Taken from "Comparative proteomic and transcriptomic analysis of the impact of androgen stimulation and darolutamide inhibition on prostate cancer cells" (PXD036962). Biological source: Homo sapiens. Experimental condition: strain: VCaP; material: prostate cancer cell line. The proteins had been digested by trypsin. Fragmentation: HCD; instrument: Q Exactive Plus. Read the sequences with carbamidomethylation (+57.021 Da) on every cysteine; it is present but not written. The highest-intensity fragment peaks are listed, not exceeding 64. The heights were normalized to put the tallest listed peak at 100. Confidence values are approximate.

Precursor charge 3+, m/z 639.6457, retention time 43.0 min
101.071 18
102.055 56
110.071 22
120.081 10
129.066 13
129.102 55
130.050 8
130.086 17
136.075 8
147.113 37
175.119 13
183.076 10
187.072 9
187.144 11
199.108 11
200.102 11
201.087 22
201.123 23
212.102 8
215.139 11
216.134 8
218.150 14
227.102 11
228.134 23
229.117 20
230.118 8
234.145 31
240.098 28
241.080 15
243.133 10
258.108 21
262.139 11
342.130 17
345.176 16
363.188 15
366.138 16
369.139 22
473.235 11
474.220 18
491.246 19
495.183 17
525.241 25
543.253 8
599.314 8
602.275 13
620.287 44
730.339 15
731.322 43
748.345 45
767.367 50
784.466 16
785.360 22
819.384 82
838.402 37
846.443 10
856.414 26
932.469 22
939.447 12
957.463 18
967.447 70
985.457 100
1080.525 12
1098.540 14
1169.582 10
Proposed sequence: EQERLEAELAQEQESK (confidence 99%)
PTMs: none
Theoretical neutral mass: 1915.9123 Da
Share of listed intensity explained: 76%
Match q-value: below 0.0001
Source protein: Serine/threonine-protein kinase MRCK gamma (CDC42BPG, Q6DT37)
Protein positions: 648-663
Protein's organism: Homo sapiens
Residues whose order the peaks leave open: E1-Q2, E3-R4, L5-A7
Annotated peaks: 101.071: imm. Q; 102.055: a_1; 129.102: y_1-H2O; 130.086: y_1-NH3; 147.113: y_1; 183.076: internal EA-H2O; 200.102: internal AQ; 201.087: internal EA; 215.139: internal LE-CO; 216.134: y_2-H2O; 234.145: y_2; 240.098: b_2-H2O; 241.080: b_2-NH3; 243.133: internal LE; 258.108: b_2; 345.176: y_3-H2O; 363.188: y_3; 369.139: b_3-H2O; 473.235: y_4-H2O; 474.220: y_4-NH3; 491.246: y_4; 525.241: b_4-H2O; 543.253: b_4; 602.275: y_5-H2O; 620.287: y_5; 730.339: y_6-H2O; 731.322: y_6-NH3; 748.345: y_6; 767.367: b_6-H2O; 819.384: y_7; 838.402: b_7-H2O; 856.414: b_7; 932.469: y_8; 957.463: a_8; 967.447: b_8-H2O; 985.457: b_8; 1080.525: b_9-H2O; 1098.540: b_9; 1169.582: b_10